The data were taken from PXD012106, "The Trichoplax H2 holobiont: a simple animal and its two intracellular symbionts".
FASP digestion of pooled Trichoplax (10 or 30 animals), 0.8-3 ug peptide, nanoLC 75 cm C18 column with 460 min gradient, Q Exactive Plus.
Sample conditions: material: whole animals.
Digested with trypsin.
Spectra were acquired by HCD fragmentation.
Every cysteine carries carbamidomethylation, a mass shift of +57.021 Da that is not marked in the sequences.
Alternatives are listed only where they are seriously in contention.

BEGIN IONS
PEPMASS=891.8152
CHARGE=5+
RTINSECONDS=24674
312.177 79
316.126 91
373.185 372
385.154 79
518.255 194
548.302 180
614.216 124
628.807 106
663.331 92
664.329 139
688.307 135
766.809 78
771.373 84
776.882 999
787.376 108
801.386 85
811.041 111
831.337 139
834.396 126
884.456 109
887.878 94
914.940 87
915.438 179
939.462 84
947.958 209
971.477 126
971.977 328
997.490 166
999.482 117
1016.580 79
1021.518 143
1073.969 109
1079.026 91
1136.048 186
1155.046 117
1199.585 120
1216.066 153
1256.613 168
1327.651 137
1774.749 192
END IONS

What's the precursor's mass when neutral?
4454.040 Da = 5 × (m/z − 1.00728).

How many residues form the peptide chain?
36 amino acid residues.

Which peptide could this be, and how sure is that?
YQQHTLLDCEEDELPFQWEVINDPQAGPYYIDHVHR
Reliability: confident

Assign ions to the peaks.
312.177 y2, 548.302 y4, 663.331 y5, 939.462 y7, 1199.585 y9, 1256.613 y10, 628.807 y10^2, 1327.651 y11, 664.329 y11^2, 776.882 y13^2, 518.255 y13^3, 834.396 y14^2, 947.958 y16^2, 997.490 y17^2, 1155.046 y19^2, 771.373 b6, 884.456 b7, 999.482 b8, 766.809 b12^2, 831.337 b13^2, 1774.749 b14, 887.878 b14^2, 1073.969 b17^2, 316.126 int WE, 373.185 int PFQ, 688.307 int PFQWE, 787.376 int PFQWEV

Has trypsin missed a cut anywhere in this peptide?
None were missed.